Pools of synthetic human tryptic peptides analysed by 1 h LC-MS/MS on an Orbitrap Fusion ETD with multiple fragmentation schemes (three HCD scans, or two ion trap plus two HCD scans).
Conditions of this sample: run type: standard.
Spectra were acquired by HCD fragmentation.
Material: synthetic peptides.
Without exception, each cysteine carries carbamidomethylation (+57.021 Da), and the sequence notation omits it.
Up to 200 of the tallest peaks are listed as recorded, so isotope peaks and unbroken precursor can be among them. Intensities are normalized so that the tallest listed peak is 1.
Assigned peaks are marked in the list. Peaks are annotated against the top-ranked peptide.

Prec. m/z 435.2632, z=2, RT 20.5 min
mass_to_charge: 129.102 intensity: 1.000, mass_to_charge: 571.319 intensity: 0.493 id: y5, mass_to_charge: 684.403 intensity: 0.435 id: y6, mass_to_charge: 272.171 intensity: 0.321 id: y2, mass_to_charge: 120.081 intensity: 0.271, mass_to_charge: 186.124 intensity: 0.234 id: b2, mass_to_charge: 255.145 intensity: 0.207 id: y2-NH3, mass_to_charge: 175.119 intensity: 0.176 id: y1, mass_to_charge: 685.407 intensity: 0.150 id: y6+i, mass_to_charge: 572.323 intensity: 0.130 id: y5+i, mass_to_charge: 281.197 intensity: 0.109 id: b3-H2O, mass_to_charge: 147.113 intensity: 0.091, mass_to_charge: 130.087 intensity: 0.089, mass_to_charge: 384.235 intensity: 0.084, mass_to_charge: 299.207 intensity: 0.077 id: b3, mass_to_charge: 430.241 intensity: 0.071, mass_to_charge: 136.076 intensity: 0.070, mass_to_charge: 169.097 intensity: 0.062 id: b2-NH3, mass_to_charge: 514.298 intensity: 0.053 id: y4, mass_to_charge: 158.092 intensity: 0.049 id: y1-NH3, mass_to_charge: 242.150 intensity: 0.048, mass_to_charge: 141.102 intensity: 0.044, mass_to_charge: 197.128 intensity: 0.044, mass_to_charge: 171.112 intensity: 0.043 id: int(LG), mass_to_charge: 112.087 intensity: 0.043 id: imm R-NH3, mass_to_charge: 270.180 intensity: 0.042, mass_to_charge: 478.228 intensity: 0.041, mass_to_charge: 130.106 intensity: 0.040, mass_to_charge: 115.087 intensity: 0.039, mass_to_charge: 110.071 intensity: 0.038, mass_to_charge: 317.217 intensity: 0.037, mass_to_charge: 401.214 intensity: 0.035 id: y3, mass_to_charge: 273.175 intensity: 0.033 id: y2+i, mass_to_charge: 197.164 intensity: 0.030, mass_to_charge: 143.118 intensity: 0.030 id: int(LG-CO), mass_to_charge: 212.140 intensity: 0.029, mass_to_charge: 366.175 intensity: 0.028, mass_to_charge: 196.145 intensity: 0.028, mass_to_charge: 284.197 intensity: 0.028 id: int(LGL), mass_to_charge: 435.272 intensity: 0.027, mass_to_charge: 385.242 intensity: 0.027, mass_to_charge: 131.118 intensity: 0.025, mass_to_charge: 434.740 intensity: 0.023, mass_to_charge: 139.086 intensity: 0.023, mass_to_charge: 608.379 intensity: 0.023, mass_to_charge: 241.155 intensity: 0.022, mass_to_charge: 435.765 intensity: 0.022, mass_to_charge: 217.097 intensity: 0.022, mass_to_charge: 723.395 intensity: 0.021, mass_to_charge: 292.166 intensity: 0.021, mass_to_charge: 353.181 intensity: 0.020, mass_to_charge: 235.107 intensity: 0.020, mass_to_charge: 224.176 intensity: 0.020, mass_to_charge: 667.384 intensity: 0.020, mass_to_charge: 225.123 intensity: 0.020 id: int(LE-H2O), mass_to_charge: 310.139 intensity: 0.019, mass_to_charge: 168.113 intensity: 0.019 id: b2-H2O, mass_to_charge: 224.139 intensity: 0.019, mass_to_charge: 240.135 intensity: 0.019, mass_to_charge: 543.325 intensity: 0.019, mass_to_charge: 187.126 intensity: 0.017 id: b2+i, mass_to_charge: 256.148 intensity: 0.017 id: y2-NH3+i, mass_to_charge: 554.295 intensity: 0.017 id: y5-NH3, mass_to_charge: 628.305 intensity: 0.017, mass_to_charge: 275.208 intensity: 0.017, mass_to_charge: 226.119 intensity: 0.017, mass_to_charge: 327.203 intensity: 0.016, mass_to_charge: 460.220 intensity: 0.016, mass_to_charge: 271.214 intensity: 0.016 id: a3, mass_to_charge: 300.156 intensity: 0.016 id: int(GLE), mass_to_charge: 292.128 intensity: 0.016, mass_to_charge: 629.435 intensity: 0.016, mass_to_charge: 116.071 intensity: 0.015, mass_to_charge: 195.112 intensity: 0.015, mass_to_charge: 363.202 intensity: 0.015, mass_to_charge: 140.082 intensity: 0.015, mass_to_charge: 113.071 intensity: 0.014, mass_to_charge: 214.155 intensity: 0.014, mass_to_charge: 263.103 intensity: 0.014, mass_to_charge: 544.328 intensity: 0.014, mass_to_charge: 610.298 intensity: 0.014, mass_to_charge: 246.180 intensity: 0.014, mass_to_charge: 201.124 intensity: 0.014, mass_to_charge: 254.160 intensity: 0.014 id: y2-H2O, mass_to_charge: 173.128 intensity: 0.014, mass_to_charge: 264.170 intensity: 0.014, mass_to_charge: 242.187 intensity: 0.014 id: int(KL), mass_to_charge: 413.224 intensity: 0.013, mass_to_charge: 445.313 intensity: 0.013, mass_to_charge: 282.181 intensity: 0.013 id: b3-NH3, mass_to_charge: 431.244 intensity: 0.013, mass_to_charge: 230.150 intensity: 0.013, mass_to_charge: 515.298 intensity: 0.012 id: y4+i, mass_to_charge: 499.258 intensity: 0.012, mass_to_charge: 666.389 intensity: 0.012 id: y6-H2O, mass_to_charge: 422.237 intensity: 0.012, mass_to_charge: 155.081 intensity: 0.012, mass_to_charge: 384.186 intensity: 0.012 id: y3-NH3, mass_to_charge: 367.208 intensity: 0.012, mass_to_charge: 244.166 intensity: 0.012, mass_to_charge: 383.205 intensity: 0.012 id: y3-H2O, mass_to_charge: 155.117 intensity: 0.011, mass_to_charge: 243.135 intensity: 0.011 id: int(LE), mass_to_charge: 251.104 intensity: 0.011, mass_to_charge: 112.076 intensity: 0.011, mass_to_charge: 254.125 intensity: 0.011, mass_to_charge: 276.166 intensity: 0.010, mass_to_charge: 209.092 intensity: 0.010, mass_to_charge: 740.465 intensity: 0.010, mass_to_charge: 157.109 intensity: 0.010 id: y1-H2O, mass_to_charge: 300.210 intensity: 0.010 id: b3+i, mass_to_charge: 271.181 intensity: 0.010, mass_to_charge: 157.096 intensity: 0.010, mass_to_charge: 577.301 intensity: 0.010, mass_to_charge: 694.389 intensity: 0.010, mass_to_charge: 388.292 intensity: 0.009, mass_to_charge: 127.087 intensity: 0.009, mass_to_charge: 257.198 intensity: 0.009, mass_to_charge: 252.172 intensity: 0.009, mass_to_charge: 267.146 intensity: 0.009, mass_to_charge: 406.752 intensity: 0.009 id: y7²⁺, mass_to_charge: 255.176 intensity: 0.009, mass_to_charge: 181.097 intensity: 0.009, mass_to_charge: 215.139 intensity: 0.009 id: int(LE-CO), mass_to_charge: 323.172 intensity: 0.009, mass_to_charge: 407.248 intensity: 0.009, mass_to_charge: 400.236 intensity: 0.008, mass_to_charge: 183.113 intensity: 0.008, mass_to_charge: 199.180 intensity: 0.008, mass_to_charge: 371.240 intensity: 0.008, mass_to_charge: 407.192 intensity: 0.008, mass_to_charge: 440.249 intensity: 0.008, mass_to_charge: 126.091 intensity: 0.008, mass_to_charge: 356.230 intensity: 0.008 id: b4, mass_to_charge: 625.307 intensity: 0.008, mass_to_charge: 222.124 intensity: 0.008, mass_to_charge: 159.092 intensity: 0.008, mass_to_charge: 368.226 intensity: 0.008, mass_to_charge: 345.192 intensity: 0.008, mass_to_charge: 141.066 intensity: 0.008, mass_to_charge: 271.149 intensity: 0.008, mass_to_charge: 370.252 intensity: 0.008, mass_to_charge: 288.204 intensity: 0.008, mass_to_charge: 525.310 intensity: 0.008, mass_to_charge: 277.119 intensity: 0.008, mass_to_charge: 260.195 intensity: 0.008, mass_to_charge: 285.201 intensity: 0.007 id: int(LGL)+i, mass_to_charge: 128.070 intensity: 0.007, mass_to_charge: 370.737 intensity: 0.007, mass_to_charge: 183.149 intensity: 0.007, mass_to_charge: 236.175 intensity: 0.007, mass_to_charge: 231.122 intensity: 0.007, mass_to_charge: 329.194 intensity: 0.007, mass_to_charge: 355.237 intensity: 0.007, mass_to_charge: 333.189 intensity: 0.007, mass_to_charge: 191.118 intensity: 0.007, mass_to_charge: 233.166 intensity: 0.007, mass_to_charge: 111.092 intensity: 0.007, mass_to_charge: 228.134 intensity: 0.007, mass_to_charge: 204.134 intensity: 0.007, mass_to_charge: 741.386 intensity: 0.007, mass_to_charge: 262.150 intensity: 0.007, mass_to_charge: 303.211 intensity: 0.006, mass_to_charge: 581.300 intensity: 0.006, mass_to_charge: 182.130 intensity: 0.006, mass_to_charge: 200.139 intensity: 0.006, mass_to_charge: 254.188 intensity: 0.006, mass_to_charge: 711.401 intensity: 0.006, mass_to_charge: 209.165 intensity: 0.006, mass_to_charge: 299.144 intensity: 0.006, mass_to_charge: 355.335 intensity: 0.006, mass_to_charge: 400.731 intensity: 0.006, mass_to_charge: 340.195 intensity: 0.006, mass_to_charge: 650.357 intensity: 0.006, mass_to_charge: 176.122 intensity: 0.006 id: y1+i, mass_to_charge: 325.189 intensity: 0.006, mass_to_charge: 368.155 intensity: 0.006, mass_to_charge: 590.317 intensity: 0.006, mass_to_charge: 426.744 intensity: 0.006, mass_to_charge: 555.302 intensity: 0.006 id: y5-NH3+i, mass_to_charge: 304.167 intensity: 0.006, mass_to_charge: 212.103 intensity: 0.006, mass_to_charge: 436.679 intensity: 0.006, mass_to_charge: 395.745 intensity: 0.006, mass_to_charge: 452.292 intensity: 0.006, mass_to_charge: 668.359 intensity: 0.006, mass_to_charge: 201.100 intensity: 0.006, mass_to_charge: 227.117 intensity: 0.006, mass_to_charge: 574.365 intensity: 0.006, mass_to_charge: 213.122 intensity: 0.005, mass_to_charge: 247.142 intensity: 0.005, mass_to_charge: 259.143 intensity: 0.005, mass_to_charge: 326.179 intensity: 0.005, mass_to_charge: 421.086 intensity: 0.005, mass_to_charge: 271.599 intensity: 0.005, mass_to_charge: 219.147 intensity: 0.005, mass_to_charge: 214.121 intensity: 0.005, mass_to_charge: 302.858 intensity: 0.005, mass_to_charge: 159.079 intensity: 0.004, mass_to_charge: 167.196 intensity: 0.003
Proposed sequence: GKLGLEPR
Estimated confidence: 0.99
Could also be: none
Mods: none
Calculated mass: 868.5131 Da
Precursor error: -1.4 ppm
Intensity explained: 45%
Observed mass: 868.512 Da
Order taken from the database: none